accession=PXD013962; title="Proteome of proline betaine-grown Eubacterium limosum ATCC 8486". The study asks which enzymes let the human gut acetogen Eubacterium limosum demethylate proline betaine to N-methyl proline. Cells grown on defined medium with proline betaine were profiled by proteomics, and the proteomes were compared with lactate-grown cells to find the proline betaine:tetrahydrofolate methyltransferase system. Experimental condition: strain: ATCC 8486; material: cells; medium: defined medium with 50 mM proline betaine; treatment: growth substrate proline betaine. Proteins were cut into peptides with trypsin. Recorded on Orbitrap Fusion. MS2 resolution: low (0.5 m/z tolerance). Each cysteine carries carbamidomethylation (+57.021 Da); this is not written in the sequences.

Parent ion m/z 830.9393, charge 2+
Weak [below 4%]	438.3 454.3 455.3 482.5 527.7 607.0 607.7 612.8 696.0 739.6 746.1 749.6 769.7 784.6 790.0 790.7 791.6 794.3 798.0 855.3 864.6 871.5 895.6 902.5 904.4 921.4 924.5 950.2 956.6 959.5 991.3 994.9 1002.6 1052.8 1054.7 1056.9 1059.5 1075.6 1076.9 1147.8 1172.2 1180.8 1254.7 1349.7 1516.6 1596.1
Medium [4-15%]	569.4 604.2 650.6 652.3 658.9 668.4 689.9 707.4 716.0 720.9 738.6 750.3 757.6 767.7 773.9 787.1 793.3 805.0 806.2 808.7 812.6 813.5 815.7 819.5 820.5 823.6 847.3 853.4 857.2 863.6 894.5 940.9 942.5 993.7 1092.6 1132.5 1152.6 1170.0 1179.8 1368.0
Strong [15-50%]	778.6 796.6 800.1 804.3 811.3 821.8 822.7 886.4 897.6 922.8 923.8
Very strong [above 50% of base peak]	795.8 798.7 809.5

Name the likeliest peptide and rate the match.
MVNHSVALSDTLVFK
Estimated confidence: 99%

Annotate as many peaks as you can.
454.3,a4
482.5,b4
569.4,b5
607.7,y5
658.9,y12++
668.4,b6
809.5,y7
922.8,y8
993.7,y9
1054.7,b10
1092.6,y10
1179.8,y11
1180.8,y11 isotope
1368.0,b13